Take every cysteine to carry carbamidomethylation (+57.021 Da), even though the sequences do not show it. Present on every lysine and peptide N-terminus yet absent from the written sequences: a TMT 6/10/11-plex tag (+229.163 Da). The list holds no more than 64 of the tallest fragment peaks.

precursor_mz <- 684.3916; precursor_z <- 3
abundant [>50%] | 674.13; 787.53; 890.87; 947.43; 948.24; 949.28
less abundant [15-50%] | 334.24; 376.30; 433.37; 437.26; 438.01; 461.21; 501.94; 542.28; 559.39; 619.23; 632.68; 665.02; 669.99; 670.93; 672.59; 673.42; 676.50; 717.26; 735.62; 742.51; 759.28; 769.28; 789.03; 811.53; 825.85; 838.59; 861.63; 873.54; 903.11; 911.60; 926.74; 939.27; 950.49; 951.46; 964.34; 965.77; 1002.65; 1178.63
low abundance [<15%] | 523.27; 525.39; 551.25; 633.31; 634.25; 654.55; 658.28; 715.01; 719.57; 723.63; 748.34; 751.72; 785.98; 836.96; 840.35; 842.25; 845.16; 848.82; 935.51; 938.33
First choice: TVEEVYVEMLKPR [secure, 99%]
Chemical formula: C87[13C]8H157N19[15N]2O26S
Calculated mass: 2050.1538 Da
Precursor mass error: -0.4 ppm
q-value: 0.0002
From protein: Disks large homolog 5 (DLG5, Q8TDM6)
Protein positions: 1559-1571
Neutral mass: 2050.153 Da
Order not shown by the fragments: T1-V2, E4-V5, Y6-V7, L10-K11
Interpreted peaks: 501.94 is y6²⁺, 525.39 is b7²⁺, 559.39 is b3, 742.51 is y4, 787.53 is b5, 811.53 is y11²⁺, 873.54 is y5, 890.87 is b11²⁺, 939.27 is b12²⁺, 1002.65 is y6, 1178.63 is b8

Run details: The biological material was derived from Homo sapiens. Cleaved with trypsin. Instrument: Orbitrap Fusion, CID. Fragments were measured at unit resolution, so match them within 0.5 m/z.